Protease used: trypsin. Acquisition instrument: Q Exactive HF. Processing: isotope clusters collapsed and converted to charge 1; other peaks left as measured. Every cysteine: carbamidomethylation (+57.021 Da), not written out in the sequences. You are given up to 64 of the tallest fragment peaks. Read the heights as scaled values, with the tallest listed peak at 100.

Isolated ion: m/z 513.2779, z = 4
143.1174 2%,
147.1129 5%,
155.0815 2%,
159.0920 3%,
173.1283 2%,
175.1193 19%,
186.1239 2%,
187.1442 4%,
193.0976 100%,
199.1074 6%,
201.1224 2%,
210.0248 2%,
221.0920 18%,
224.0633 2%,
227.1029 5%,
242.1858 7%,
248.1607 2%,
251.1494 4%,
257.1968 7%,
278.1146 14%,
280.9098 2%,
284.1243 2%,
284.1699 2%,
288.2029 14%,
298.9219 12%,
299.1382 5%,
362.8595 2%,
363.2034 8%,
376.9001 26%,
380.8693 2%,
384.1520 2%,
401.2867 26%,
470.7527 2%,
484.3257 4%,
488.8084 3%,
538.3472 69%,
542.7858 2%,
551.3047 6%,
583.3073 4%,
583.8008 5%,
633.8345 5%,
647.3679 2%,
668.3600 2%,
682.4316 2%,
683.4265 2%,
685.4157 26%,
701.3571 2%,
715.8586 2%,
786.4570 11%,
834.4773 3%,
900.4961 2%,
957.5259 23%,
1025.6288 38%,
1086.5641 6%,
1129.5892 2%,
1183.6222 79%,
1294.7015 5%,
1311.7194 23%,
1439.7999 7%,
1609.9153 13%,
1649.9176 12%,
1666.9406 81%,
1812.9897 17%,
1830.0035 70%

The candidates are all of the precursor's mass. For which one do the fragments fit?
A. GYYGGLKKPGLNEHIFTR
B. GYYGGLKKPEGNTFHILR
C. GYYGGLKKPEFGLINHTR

B. The b and y ion matches total 11 for A, 18 for B and 12 for C.

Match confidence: 0.99
Identified fragments:
175.1193	y1+
288.2029	y2+
401.2867	y3+
538.3472	y4+
685.4157	y5+
786.4570	y6+
900.4961	y7+
957.5259	y8+
1086.5641	y9+
362.8595	y9+++
1183.6222	y10+
1311.7194	y11+
1439.7999	y12+
1609.9153	y14+
1666.9406	y15+
1830.0035	y16+
221.0920	b2+
384.1520	b3+
470.7527	y8-NH3++
583.3073	y10-H2O++
583.8008	y10-NH3++
1294.7015	y11-NH3+
1649.9176	y15-NH3+
1812.9897	y16-NH3+
193.0976	a2+
199.1074	int PE-CO
227.1029	int PE
242.1858	int LK
251.1494	int HI
257.1968	int KK
278.1146	int YGG
284.1243	int PEG